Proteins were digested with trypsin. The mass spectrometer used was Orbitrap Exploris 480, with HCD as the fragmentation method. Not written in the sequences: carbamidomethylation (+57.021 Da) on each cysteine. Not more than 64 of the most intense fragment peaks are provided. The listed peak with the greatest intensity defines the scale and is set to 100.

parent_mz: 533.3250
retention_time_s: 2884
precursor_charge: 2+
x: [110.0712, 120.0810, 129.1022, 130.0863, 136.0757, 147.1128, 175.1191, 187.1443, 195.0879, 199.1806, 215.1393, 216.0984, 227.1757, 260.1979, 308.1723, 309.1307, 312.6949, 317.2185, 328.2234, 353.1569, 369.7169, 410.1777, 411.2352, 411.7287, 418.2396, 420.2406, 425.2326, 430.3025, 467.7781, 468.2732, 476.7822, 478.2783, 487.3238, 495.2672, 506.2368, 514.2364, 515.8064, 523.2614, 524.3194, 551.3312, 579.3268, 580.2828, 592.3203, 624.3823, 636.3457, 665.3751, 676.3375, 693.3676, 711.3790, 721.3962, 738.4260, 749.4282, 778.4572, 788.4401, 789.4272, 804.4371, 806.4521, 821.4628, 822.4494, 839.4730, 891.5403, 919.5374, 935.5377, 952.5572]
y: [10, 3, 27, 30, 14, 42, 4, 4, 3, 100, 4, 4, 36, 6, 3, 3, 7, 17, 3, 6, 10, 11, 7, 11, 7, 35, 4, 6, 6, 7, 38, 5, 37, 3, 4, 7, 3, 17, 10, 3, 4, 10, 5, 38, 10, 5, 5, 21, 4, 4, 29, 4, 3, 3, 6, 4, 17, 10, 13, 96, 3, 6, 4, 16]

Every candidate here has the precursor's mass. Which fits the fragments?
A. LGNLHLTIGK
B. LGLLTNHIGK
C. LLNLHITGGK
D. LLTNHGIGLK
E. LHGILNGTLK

Answer: D
For the b and y ions, the match counts are 6 for A, 6 for B, 7 for C, 20 for D and 7 for E.

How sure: secure, 99%
Peak identities: Imm-H 110.07, y1-H2O 129.10, y1-NH3 130.09, y1 147.11, internal LT-CO 187.14, internal HG 195.09, a2 199.18, internal LT 215.14, internal TN 216.10, b2 227.18, y2 260.20, internal HGI 308.17, internal NHG 309.13, y6++ 312.69, y3 317.22, b3 328.22, internal TNH 353.16, y7++ 369.72, internal TNHG 410.18, y8-H2O++ 411.24, y8-NH3++ 411.73, y8++ 420.24, y4 430.30, y9-H2O++ 467.78, y9-NH3++ 468.27, y9++ 476.78, y5 487.32, precursor-H2O++ 524.32, a5 551.33, b5 579.33, y6 624.38, b6 636.35, y7-NH3 721.40, y7 738.43, b7 749.43, a8 778.46, b8-H2O 788.44, b8-NH3 789.43, b8 806.45, y8-H2O 821.46, y8-NH3 822.45, y8 839.47, a9 891.54, b9 919.54, y9-NH3 935.54, y9 952.56